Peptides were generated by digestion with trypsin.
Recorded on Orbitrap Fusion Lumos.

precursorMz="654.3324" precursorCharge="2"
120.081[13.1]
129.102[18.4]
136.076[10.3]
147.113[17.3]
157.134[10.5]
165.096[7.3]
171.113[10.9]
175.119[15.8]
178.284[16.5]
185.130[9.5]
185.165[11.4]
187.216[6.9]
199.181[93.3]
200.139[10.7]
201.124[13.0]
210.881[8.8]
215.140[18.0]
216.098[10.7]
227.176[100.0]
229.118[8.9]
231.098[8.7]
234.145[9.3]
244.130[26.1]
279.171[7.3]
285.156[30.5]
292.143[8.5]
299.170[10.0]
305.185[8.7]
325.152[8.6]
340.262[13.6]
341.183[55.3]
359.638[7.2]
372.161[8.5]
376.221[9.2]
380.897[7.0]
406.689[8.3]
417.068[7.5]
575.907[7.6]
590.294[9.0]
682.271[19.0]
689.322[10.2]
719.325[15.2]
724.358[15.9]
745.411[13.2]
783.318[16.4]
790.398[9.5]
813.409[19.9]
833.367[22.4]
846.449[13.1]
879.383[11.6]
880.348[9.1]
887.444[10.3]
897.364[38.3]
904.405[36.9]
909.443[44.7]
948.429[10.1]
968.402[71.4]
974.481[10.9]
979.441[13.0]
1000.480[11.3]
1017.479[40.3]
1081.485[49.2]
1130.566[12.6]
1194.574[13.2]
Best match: ILIANTGM(ox)DTDK [likely]; or ILIANTSM(ox)DADK [unlikely]
The fragments do not clearly separate these candidates.
Measured neutral mass: 1306.650 Da
Ion assignments under the best match: 227.176: b2; 199.181: a2; 968.402: y9; 1081.485: y10; 897.364: y8; 904.405: y9-CH4SO; 244.130: y2-H2O; 833.367: y8-CH4SO; 682.271: y6; 129.102: y1-H2O; 147.113: y1; 783.318: y7; 719.325: y7-CH4SO; 340.262: b3; 1194.574: y11; 1130.566: y11-CH4SO; 216.098: internal NT; 157.134: internal IA-CO; 299.170: internal IAN; 185.130: internal IA